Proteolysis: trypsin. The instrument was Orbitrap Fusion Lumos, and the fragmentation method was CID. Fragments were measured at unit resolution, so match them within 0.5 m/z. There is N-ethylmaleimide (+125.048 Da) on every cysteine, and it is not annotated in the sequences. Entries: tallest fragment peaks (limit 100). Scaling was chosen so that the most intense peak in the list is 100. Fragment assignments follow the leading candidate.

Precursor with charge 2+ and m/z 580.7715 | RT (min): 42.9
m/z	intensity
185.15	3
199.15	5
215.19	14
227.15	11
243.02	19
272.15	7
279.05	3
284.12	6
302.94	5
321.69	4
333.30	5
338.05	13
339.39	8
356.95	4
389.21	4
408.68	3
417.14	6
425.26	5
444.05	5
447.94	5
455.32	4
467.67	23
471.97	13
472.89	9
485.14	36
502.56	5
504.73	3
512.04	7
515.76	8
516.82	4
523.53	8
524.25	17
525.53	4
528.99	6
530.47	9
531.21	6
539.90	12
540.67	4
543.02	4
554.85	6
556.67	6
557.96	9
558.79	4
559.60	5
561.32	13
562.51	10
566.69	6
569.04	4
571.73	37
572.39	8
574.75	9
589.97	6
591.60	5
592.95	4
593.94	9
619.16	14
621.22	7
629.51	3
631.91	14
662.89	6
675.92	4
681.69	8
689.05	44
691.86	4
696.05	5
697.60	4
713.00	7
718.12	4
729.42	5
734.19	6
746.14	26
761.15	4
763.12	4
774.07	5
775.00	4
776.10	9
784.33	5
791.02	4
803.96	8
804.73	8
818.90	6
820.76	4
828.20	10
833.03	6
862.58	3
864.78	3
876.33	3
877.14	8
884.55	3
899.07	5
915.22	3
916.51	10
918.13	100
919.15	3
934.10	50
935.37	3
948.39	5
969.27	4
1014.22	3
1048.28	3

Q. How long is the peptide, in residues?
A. Length: 9 residues.

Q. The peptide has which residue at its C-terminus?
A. The residue is arginine (R).

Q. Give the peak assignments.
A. y2 338.05; y3 485.14; y4 631.91; y5 689.05; y6 803.96; y7 918.13; y8(2+) 524.25; b2 243.02; b3 356.95; b4 471.97; b5 528.99; b5-17 512.04; b8-17 969.27; precursor-18(2+) 571.73; precursor-17(2+) 572.39; y7 13C 919.15

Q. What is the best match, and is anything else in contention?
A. LENDGFFYR, 99%

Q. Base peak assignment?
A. m/z 918.13 = y7; the last 7 residues (NDGFFYR), charge 1+.

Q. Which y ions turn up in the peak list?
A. y2, y3, y4, y5, y6, y7 and y8.